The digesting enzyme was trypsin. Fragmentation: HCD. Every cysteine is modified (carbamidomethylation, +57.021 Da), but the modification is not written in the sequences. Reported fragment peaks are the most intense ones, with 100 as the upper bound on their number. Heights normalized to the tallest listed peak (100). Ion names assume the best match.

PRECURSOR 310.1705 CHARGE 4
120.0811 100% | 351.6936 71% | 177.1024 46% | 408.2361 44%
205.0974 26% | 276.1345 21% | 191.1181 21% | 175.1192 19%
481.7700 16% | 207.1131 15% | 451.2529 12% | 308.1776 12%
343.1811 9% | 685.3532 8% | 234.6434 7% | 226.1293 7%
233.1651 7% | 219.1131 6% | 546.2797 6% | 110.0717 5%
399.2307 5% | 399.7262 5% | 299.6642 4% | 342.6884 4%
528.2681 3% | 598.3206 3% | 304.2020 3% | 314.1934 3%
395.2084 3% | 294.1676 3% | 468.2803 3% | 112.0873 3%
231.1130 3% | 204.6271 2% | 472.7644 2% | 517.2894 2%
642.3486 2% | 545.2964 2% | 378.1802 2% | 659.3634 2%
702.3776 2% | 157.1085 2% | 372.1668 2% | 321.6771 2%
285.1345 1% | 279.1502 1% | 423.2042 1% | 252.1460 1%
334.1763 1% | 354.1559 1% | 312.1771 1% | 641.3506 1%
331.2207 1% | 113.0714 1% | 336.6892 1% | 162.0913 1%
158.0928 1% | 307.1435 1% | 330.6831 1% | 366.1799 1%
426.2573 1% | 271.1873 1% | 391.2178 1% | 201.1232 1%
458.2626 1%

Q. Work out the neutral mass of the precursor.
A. 1236.653 Da. Working: subtract the proton mass 1.00728 from the m/z, then multiply by 4.

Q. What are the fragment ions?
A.
* 175.1192 = y1
* 331.2207 = y2
* 468.2803 = y3
* 234.6434 = y3++
* 308.1776 = y4++
* 702.3776 = y5
* 351.6936 = y5++
* 408.2361 = y6++
* 481.7700 = y7++
* 517.2894 = y8++
* 205.0974 = b2
* 276.1345 = b3
* 423.2042 = b4
* 157.1085 = y1-H2O
* 158.0928 = y1-NH3
* 314.1934 = y2-NH3
* 451.2529 = y3-NH3
* 226.1293 = y3-NH3++
* 598.3206 = y4-NH3
* 299.6642 = y4-NH3++
* 685.3532 = y5-NH3
* 342.6884 = y5-H2O++
* 343.1811 = y5-NH3++
* 399.2307 = y6-H2O++
* 399.7262 = y6-NH3++
* 472.7644 = y7-H2O++
* 177.1024 = a2
* 395.2084 = a4
* 191.1181 = internal FA-CO
* 201.1232 = internal IS
* 219.1131 = internal FA
* 285.1345 = internal FH
* 294.1676 = internal HR
* 354.1559 = internal SFH-H2O
* 366.1799 = internal FAF
* 372.1668 = internal SFH
* 528.2681 = internal SFHR
* 110.0717 = Imm-H
* 112.0873 = Imm-R-NH3
* 120.0811 = Imm-F

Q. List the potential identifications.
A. GFAFISFHRR, confident

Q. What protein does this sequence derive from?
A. Eukaryotic translation initiation factor 3 subunit G (EIF3G, O75821), residues 281 to 290.

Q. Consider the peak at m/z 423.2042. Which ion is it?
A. You are looking at b4 at m/z 423.2042, which corresponds to the first 4 residues (GFAF), charge 1+.

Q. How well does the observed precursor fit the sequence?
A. Theoretical m/z 310.1702; mass error +1.0 ppm.